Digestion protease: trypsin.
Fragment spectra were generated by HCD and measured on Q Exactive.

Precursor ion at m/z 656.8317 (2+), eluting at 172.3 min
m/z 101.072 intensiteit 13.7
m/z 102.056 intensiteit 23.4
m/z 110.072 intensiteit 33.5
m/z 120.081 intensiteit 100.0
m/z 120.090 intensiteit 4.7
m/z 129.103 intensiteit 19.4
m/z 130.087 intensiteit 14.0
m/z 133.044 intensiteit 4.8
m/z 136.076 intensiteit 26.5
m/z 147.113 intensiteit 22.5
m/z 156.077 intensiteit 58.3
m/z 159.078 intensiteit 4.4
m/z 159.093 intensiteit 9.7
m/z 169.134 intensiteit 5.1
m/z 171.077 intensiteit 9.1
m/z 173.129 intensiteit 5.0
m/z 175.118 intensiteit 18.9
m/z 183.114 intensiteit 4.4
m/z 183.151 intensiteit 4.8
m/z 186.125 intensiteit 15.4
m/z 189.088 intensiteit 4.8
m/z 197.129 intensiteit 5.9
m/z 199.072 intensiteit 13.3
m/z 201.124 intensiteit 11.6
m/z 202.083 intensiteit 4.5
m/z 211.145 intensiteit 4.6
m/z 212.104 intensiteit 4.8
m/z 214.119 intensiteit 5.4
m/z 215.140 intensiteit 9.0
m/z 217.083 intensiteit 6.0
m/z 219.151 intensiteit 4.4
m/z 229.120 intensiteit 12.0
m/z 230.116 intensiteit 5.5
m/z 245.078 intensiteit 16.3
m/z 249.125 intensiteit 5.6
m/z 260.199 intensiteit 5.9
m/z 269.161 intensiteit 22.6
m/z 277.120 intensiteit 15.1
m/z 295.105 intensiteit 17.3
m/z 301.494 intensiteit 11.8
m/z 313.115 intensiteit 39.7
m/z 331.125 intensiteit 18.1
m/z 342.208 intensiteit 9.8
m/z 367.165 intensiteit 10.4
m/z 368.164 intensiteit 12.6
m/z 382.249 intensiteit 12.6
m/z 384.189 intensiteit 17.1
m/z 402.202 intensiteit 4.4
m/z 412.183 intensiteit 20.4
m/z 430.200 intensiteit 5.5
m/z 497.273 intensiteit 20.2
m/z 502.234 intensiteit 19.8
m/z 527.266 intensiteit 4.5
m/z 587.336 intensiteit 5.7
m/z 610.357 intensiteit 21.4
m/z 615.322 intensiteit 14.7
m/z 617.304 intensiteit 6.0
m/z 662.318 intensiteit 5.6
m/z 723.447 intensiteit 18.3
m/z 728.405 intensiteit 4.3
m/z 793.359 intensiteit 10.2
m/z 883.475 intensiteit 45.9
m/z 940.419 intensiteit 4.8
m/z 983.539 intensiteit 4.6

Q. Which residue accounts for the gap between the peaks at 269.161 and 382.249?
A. The gap is 113.088, which matches leucine or isoleucine (L/I), residue mass 113.084.

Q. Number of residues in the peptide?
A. A total of 11 residues.

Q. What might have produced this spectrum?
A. ESNVC[+57.0215]LLDLLH, 0.99

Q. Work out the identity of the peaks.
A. 156.08 = y1, 269.16 = y2, 382.25 = y3, 497.27 = y4, 610.36 = y5, 723.45 = y6, 883.48 = y7, 217.08 = b2, 331.13 = b3, 430.20 = b4, 199.07 = b2-H2O, 313.12 = b3-H2O, 412.18 = b4-H2O, 102.06 = a1, 189.09 = a2, 402.20 = a4, 502.23 = int. C[+57.0215]LLD, 110.07 = immonium H, 133.04 = immonium C(cam)

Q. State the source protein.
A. Methionine synthase reductase (MTRR, A0A8V0X6E4, Gallus gallus), residues 422 to 432.

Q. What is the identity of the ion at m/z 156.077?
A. The peak at m/z 156.077 is the ion y1, which here means the last residue (H), charge 1+.

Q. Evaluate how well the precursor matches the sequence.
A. Theoretical m/z 656.8319; mass error -0.3 ppm.

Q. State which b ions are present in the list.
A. b2, b3 and b4.